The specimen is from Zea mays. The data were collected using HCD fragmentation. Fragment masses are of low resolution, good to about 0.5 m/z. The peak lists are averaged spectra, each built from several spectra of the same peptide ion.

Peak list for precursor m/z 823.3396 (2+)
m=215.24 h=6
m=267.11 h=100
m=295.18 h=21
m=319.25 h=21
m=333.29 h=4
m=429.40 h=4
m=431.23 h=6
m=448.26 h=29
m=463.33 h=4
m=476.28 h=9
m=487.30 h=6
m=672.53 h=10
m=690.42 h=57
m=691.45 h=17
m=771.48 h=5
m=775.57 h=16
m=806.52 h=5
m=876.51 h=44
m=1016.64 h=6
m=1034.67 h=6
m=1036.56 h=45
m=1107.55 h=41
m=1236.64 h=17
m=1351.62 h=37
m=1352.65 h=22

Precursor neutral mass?
The expression (m/z − 1.00728) × 2 evaluates to 1644.665 Da.

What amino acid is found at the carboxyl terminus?
K, that is, lysine.

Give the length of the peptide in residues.
14 amino acid residues.

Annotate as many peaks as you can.
267.11 -> a2 | 690.42 -> y6 | 1036.56 -> y9 | 876.51 -> y8 | 1107.55 -> y10 | 1351.62 -> y12 | 448.26 -> y4 | 1352.65 -> y12 13C | 319.25 -> y3 | 295.18 -> b2 | 1236.64 -> y11 | 691.45 -> y6 13C | 672.53 -> y6-18 | 431.23 -> y4-17 | 771.48 -> y7-18

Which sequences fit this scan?
MYDEAC(cam)SVLEEDGK
ID confidence: very strong, 99%

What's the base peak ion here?
At m/z 267.11: a2, corresponding to the first 2 residues (MY), charge 1+, minus CO.

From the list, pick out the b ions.
b2.

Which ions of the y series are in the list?
y3, y4, y6, y8, y9, y10, y11 and y12.

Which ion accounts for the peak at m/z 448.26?
The ion y4 accounts for m/z 448.26: the last 4 residues (EDGK), charge 1+.